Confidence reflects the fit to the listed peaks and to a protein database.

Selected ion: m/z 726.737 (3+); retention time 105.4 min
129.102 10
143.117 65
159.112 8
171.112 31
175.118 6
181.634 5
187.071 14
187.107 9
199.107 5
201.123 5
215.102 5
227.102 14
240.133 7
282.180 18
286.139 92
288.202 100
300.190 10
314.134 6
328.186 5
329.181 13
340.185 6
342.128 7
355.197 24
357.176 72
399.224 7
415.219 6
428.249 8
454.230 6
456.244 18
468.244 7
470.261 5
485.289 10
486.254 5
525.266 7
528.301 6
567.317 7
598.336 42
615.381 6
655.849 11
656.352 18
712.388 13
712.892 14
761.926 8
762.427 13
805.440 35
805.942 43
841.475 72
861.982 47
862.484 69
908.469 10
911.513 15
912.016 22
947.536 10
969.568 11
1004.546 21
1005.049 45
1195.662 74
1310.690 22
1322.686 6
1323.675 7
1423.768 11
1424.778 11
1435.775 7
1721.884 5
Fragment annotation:
mz,ion
143.117,a2
159.112,int SV-CO
171.112,b2
175.118,y1
187.071,int DA
187.107,int SV
199.107,int PE-CO
201.123,int LS
215.102,int VD
227.102,int PE
282.180,int VLS-H2O
286.139,b3
288.202,y2
300.190,int VLS
328.186,int VID
329.181,a4
340.185,int PEI
342.128,int DPE
355.197,int PEK
357.176,b4
399.224,int DAVL
415.219,int SVID
428.249,a5
456.244,b5
485.289,y8(2+)
598.336,y10(2+)
615.381,y5
655.849,y11(2+)
712.388,y12(2+)
712.892,y12(2+)+i
761.926,y13(2+)
762.427,y13(2+)+i
805.440,y14(2+)
805.942,y14(2+)+i
841.475,y7
861.982,y15(2+)
862.484,y15(2+)+i
911.513,y16(2+)
912.016,y16(2+)+i
969.568,y8
1004.546,y18(2+)
1005.049,y18(2+)+i
1195.662,y10
1310.690,y11
1423.768,y12
1424.778,y12+i
ID: AVDAVLSVIDPEKPEIVDLR, 99%
Mods: none; Explained intensity: 90%; Backbone bonds with an ion: 14 of 19; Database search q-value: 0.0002; Neutral mass: 2177.189 Da

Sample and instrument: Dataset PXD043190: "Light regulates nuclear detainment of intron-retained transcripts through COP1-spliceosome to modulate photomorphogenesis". The sample analysed here came from Arabidopsis thaliana. Immunoprecipitation of tagged DCS proteins, on-bead Lys-C/trypsin digestion, StageTip cleanup; Easy-nLC 1200 with a 35 cm C18 column, 75 min gradient; Orbitrap Eclipse DDA with HCD fragmentation and ion-trap MS2. Sample details: genotype: DCS2 overexpression (YFP tag); treatment: immunoprecipitation bait DCS2 (YFP tag). The digest was prepared with trypsin. Dissociation method: HCD.